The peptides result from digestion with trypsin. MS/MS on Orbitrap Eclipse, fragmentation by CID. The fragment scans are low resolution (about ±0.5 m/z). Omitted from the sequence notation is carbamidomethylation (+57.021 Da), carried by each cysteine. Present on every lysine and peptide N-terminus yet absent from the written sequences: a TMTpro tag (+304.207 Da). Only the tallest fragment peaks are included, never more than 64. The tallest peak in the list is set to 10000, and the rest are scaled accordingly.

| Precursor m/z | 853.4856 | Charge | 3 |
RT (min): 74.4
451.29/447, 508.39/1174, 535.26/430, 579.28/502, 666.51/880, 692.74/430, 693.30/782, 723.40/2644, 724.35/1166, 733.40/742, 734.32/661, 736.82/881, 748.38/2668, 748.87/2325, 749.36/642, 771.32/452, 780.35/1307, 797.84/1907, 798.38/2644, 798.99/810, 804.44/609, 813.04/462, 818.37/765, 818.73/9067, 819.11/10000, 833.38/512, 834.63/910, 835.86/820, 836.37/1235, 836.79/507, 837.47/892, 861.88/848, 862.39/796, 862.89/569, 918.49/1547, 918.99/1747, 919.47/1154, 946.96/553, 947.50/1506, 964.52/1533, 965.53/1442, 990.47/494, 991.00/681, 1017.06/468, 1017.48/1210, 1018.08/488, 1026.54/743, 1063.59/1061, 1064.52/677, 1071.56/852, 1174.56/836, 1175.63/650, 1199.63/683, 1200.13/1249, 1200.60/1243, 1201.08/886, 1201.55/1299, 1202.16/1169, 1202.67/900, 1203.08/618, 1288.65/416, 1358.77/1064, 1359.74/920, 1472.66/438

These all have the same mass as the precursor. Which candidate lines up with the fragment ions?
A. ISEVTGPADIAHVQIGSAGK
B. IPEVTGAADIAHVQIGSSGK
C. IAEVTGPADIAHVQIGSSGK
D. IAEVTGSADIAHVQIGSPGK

Candidate A: ISEVTGPADIAHVQIGSAGK. Matches among the b and y ions: 23 for A, 4 for B, 5 for C and 10 for D.

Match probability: 99%
Matched peaks: 748.38 -> b12++ | 723.40 -> y5 | 798.38 -> b13++ | 918.99 -> b15++ | 964.52 -> y7 | 1200.60 -> y9 | 836.37 -> y6 | 508.39 -> y2 | 724.35 -> y5 13C | 1358.77 -> b11 | 1063.59 -> y8 | 1359.74 -> b11 13C | 834.63 -> y14++ or b5 | 666.51 -> y4 | 1071.56 -> y19++ | 861.88 -> b14++ | 1174.56 -> b9 | 818.37 -> y6-H2O | 733.40 -> b4 | 1064.52 -> y8 13C | 1175.63 -> b9 13C | 946.96 -> b16++ | 579.28 -> y3 | 990.47 -> b17++ | 1017.06 -> b18-H2O++ | 451.29 -> y1 | 692.74 -> y11++